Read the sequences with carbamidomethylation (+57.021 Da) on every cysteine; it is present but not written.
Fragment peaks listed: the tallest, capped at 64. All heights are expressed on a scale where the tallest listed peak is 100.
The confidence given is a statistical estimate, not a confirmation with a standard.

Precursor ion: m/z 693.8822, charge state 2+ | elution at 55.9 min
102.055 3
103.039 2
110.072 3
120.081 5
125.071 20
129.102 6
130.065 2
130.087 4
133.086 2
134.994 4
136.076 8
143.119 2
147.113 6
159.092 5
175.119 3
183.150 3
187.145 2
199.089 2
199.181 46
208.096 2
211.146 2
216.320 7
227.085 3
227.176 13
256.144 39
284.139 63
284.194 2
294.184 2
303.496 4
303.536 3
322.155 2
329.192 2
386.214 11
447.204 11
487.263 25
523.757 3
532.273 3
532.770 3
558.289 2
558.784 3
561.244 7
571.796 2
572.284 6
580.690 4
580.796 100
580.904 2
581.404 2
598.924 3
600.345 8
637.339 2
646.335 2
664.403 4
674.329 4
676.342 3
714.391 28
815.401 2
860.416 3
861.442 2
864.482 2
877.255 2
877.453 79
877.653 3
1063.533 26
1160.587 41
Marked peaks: 175.119 [y(1) +R], 329.192 [y(3) +GP], 386.214 [y(4) +G], 487.263 [y(5) +T], 600.345 [y(6) +I], 714.391 [y(7) +N], 877.453 [y(8) +Y], 1063.533 [y(9) +W], 532.273 [y(9)++], 1160.587 [y(10) +P], 580.796 [y(10)++], 637.339 [y(11)++ +I], 227.176 [b(2) +LI], 523.757 [y(9)-NH3++], 571.796 [y(10)-H2O++], 572.284 [y(10)-NH3++], 199.181 [a(2)], 183.150 [IP-CO internal], 211.146 [IP internal], 256.144 [PW-CO internal], 284.139 [PW internal], 447.204 [PWY internal], 561.244 [PWYN internal], 674.329 [PWYNI internal], 136.076 [imm(Y)], 159.092 [imm(W)], 532.770 [y(9)++ isotope]
First choice: LIPWYNITGGPR, 99%
Modifications: none
Error: +3.1 ppm
Share of listed intensity explained: 81%
Backbone bonds with an ion: 10 of 11
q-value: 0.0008
Observed mass: 1385.750 Da

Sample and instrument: Material from Cohnella sp. was analysed. Sample details: strain: 56 VKM B-36720; genome: JAZDQE000000000; material: culture supernatant (secretome); extract: in-gel tryptic digest. The digest was prepared with trypsin. These are HCD spectra acquired on Q Exactive HF.